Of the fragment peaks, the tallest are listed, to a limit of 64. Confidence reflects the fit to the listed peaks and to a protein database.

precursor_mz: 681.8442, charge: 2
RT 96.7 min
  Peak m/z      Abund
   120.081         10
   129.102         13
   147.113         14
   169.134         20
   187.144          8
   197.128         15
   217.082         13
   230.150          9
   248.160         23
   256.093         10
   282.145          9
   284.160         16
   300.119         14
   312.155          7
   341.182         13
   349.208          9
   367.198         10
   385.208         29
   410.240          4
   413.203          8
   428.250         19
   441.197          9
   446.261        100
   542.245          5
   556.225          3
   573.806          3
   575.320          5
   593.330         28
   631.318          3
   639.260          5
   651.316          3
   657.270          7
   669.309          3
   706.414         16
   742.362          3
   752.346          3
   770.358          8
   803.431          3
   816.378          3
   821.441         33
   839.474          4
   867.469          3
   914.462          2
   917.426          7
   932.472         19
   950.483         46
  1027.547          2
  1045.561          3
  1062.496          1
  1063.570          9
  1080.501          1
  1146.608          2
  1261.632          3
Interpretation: TDT(-18.01)LEDLFPTTK, tentative / TDTLE(-18.01)DLFPTTK, doubtful
From protein: X-ray repair cross-complementing protein 5 (XRCC5, P13010); Position in protein: 470-481; Taxon: Homo sapiens
Fragment ions, taking the likeliest candidate: 147.11 y1, 248.16 y2, 349.21 y3, 446.26 y4, 593.33 y5, 706.41 y6, 821.44 y7, 950.48 y8, 1063.57 y9, 1146.61 y10, 573.81 y10 2+, 1261.63 y11, 631.32 y11 2+, 217.08 b2, 300.12 b3, 413.20 b4, 542.25 b5, 657.27 b6, 770.36 b7, 917.43 b8, 129.10 y1-H2O, 230.15 y2-H2O, 428.25 y4-H2O, 575.32 y5-H2O, 803.43 y7-H2O, 932.47 y8-H2O, 1045.56 y9-H2O, 639.26 b6-H2O, 752.35 b7-H2O, 385.21 a4, 742.36 a7, 169.13 internal-T(-18.01)L-CO, 197.13 internal-T(-18.01)L, 312.16 internal-DT(-18.01)L, 441.20 internal-DT(-18.01)LE, 120.08 imm(F)

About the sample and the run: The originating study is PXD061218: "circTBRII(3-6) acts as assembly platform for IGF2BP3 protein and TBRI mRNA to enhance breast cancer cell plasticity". This sample is of Homo sapiens origin. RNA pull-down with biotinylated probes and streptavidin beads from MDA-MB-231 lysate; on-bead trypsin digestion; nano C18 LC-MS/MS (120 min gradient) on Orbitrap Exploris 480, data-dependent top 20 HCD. Recorded for this sample: strain: MDA-MB-231; material: cell lysate; extract: RNA pull-down with biotinylated antisense probe, on-bead tryptic digest. Digest: trypsin. The instrument in this experiment was Orbitrap Exploris 480; ions were fragmented by HCD.